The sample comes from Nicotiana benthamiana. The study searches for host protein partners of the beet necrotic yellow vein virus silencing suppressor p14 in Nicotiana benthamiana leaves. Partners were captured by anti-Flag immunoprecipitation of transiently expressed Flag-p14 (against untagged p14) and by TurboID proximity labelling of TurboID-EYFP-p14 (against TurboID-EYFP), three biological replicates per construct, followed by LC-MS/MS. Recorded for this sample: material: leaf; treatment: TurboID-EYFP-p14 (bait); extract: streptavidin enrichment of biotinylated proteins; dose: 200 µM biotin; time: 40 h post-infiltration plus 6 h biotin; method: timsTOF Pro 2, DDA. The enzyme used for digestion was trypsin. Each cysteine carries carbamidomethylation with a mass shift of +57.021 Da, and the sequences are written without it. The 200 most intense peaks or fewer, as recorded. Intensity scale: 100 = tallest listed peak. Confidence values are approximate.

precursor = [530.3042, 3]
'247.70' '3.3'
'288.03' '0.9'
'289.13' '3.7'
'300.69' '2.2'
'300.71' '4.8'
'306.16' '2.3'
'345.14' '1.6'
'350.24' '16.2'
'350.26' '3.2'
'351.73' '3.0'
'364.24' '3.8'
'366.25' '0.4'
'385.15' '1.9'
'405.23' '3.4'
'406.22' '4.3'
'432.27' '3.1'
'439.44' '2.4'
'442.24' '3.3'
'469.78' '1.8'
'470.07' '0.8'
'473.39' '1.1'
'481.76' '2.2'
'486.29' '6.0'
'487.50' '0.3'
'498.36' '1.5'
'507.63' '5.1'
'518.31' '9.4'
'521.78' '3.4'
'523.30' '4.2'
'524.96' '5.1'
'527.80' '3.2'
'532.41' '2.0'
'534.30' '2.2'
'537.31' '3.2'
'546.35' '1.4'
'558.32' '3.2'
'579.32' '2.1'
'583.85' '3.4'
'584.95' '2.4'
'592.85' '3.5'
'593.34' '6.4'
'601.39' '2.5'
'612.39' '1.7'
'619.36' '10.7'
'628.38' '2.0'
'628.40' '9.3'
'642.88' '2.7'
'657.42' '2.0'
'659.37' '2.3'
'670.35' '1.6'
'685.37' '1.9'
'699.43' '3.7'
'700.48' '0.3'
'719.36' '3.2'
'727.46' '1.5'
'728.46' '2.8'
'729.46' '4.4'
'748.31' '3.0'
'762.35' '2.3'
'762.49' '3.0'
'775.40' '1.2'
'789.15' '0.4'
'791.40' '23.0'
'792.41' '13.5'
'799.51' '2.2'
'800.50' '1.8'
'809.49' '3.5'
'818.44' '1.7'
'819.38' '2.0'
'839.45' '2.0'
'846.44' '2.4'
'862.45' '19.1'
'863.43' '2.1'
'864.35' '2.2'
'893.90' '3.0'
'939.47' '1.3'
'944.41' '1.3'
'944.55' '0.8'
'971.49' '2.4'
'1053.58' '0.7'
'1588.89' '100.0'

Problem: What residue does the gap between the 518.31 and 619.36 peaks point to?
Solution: Difference 101.05, in line with threonine (T) (residue mass 101.05).

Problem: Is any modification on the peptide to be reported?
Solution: No, none.

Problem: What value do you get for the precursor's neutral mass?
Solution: 1587.891 Da, where the mass equals 3 times (m/z − 1.00728).

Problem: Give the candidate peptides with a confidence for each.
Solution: FRKPVVAGDTLVMR
Conf.: 0.99

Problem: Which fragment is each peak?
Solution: y7 791.40, y8 862.45, y7 13C 792.41, y5 619.36, y4 518.31, b5 628.40, b6²⁺ 364.24, y2-NH3 289.13, b11²⁺ 592.85, b11-H2O²⁺ 583.85, y3 405.23, b3 432.27, y2 306.16, y11²⁺ 579.32, int AGDT 345.14, b6 727.46, b10-H2O 1053.58

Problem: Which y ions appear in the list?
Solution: y2, y3, y4, y5, y7, y8 and y11.

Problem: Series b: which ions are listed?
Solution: b3, b5, b6 and b11.

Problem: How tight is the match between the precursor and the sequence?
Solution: The theoretical m/z is 530.3046, which gives an error of -0.7 ppm.